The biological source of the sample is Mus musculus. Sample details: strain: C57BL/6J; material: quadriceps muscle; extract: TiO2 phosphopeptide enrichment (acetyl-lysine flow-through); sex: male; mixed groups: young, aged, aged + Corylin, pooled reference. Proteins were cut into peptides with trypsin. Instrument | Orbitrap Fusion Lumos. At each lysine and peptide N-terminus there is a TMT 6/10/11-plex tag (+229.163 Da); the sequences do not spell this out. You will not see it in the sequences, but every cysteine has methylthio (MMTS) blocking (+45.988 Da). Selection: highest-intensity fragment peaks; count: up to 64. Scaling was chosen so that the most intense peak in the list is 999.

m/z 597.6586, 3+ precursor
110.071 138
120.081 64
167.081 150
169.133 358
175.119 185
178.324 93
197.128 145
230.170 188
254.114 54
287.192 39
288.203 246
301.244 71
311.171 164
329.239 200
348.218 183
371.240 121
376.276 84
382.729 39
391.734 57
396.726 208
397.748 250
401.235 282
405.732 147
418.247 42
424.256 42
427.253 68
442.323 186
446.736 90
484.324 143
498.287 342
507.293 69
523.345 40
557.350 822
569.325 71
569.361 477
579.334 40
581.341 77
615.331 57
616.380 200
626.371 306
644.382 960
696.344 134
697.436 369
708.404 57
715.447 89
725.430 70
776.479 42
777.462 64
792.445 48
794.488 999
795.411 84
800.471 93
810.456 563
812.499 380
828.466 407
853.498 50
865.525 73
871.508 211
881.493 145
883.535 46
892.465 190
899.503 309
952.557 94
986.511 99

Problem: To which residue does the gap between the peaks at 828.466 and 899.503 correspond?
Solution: Subtraction gives 71.037, which matches the residue mass of alanine (A) (71.037).

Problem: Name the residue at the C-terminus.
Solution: The residue is arginine (R).

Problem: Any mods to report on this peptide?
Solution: Yes, the peptide carries phosphorylation on T12.

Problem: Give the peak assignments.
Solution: 175.119 y1 +R, 288.203 y2 +I, 696.344 y5 +NLT[Phospho], 795.411 y6 +V, 892.465 y7 +P, 446.736 y7²⁺, 329.239 b1 +V, 442.323 b2 +L, 557.350 b3 +D, 644.382 b4 +S, 828.466 b6 +PS, 899.503 b7 +A, 371.240 y3-H3PO4, 484.324 y4-H3PO4, 697.436 y6-H3PO4, 794.488 y7-H3PO4, 397.748 y7-H3PO4²⁺, 865.525 y8-H3PO4, 952.557 y9-H3PO4, 626.371 b4-H2O, 810.456 b6-H2O, 881.493 b7-H2O, 301.244 a1, 800.471 a6, 871.508 a7, 169.133 int. PV-CO, 197.128 int. PV, 311.171 int. PVN, 424.256 int. PVNL, 230.170 tag ion

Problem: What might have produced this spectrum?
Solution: VLDSPSAPVNLT[Phospho]IR [0.99]

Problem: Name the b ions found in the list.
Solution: b1, b2, b3, b4, b6 and b7.